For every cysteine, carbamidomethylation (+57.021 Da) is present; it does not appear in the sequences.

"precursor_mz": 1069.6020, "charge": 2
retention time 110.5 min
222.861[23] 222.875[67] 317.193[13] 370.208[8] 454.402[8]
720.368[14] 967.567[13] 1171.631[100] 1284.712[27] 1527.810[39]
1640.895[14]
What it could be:
* KLQQLGWIPELILSSDAAR: fairly confident
PTMs: none
Precursor error: -0.0 ppm
Residues whose order the peaks leave open: K1-Q4, G6-W7, P9-D16, A17-R19
Assigned peaks:
y3 +AAR: 317.193
y11: 1171.631
y12 +I: 1284.712
y14 +GW: 1527.810
y15 +L: 1640.895
b8: 967.567
LQQ internal: 370.208

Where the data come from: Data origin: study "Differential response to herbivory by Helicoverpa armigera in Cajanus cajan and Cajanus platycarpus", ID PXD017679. The sample originates from Cajanus cajan. Conditions of this sample: material: leaf. enzyme=trypsin. Mass spectrometer: Q Exactive HF.